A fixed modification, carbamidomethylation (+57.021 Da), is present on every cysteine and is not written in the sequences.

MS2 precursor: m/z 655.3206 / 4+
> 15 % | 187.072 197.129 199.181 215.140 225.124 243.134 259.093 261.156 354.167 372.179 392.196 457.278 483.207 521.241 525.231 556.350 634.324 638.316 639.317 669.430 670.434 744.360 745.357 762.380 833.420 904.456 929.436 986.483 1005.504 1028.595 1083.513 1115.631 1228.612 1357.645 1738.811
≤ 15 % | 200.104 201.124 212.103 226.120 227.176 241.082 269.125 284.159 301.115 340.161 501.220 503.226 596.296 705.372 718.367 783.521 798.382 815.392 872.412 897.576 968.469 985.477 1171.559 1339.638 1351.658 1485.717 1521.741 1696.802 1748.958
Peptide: ELEEISERLEEAGGATAAQIEMNK
Certainty: 99%
Elemental formula: C108H180N30O43S
Intensity explained: 52%
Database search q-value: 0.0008
Stretches of unproven order: E1-L2, I5-R8, L9-E10, A12-G13, G14-A15, N23-K24
Peak assignments: 200.104 [internal-AQ]; 201.124 [internal-IS]; 215.140 [a2]; 225.124 [b2-H2O]; 241.082 [internal-EE-H2O]; 243.134 [b2]; 259.093 [internal-EE]; 261.156 [y2]; 354.167 [b3-H2O]; 372.179 [b3]; 392.196 [y3]; 483.207 [b4-H2O]; 501.220 [b4]; 503.226 [y4-H2O]; 521.241 [y4]; 596.296 [b5-H2O]; 634.324 [y5]; 745.357 [y6-NH3]; 762.380 [y6]; 798.382 [b15-H2O 2+]; 833.420 [y7]; 904.456 [y8]; 968.469 [b8-H2O]; 986.483 [b8]; 1005.504 [y9]; 1228.612 [b10]; 1339.638 [b11-H2O]; 1357.645 [b11]; 1485.717 [b13]; 1696.802 [b16-H2O]

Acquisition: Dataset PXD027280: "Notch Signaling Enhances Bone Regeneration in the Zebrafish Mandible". organism=Danio rerio. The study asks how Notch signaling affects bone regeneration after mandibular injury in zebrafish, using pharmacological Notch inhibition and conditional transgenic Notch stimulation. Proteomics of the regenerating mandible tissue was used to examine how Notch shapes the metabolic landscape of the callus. Digestion: trypsin. Source instrument: Q Exactive HF. Processing: isotope clusters collapsed and converted to charge 1; other peaks left as measured.